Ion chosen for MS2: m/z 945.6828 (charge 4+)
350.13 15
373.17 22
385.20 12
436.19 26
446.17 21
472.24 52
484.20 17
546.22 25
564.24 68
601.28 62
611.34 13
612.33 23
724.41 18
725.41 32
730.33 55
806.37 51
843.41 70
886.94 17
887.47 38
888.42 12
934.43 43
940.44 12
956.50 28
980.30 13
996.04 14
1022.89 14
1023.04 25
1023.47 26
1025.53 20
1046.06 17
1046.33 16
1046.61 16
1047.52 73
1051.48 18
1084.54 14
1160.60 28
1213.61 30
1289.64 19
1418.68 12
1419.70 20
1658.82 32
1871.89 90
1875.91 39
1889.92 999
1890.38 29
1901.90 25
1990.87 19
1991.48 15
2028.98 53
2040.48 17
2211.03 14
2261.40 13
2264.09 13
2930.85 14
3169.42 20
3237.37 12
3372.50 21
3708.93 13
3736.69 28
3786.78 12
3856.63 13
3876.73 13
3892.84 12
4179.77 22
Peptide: PPFERPEAEAMC(cam)TSFKENPTTFMGHYLHEVAR
Match confidence: toss-up
Close rivals: nothing close
Peak labels: 724.41 (y(6)) | 887.47 (y(7)) | 1658.82 (y(14)) | 1890.38 (parent(2+)) | 1901.90 (y(16)) | 1990.87 (b(17)-NH3) | 2264.09 (y(19)) | 3169.42 (b(27))

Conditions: The sample was taken from Mus musculus. The sample: material: sperm from caudal epididymis; time: 8 weeks old; multiplexed genotypes: Tmem232 knockout and wild type. The protein sample was treated with trypsin for digestion. Instrument for these spectra: timsTOF Pro. Multiply charged fragments may be listed at their singly charged m/z, since the data were charge-deconvoluted.